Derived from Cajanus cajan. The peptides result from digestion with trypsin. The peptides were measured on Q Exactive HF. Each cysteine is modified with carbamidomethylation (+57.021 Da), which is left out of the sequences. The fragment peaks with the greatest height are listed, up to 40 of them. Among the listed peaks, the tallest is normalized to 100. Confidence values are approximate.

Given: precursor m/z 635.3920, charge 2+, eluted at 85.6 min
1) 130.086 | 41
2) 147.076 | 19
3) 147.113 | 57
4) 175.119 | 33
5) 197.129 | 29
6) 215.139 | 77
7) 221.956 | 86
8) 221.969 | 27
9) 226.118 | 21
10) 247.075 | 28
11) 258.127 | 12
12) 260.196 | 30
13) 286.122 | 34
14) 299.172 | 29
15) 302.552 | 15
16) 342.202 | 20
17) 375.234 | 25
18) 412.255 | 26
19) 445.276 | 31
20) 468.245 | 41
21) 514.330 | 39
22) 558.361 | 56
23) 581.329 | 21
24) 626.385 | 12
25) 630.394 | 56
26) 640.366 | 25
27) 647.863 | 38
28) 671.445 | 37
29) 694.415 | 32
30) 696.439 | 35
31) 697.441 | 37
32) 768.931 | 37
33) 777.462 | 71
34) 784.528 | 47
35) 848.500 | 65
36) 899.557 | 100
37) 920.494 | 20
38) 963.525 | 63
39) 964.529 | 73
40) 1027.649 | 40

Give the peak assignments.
[(147.113, "y1"), (260.196, "y2"), (445.276, "y4"), (558.361, "y5"), (671.445, "y6"), (784.528, "y7"), (899.557, "y8"), (1027.649, "y9"), (514.330, "y9^2"), (130.086, "y1-17"), (468.245, "b4-18"), (581.329, "b5-18"), (694.415, "b6-18"), (215.139, "a2"), (626.385, "p-18^2"), (299.172, "int. LNA"), (342.202, "int. DLI"), (412.255, "int. ILNA")]

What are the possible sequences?
EIKDLILNAIK
ID confidence: 99%

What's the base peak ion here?
At m/z 899.557 the ion is y8, which denotes the last 8 residues (DLILNAIK), charge 1+.

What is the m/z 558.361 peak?
What appears at m/z 558.361 is y5, namely the last 5 residues (LNAIK), charge 1+.